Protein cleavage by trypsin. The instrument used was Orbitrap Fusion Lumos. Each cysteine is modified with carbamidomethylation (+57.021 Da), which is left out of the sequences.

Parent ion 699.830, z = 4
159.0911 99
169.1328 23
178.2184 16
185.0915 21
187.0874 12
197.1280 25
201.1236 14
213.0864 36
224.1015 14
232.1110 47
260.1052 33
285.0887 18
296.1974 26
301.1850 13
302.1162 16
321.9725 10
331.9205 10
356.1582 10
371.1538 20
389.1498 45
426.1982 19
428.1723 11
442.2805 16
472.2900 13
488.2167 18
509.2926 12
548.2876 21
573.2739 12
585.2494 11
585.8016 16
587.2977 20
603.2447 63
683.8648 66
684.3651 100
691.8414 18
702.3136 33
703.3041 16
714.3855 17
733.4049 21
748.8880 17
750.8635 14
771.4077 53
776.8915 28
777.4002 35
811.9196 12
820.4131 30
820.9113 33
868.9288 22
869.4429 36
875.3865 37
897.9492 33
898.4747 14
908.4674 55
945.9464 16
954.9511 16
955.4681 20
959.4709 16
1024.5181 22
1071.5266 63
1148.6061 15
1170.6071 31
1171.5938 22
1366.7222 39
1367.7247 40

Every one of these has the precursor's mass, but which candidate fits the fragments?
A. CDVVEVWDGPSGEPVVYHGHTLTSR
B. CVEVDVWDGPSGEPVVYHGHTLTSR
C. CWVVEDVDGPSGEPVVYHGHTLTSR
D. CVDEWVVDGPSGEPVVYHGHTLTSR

CVEVDVWDGPSGEPVVYHGHTLTSR, option B. Per candidate, the matched b and y ions number 14 for A, 17 for B, 12 for C and 13 for D.

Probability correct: 99%
Fragment assignments: 714.3855 -> y6, 771.4077 -> y7, 908.4674 -> y8, 1071.5266 -> y9, 1170.6071 -> y10, 585.8016 -> y10^2, 1366.7222 -> y12, 683.8648 -> y12^2, 776.8915 -> y14^2, 820.4131 -> y15^2, 868.9288 -> y16^2, 954.9511 -> y18^2, 260.1052 -> b2, 389.1498 -> b3, 488.2167 -> b4, 603.2447 -> b5, 702.3136 -> b6, 945.9464 -> y18-H2O^2, 232.1110 -> a2, 169.1328 -> internal PV-CO, 185.0915 -> internal PS, 197.1280 -> internal PV, 296.1974 -> internal PVV, 371.1538 -> internal PSGE, 159.0911 -> W immonium, 684.3651 -> y12^2+i, 777.4002 -> y14^2+i, 820.9113 -> y15^2+i, 1367.7247 -> y12+i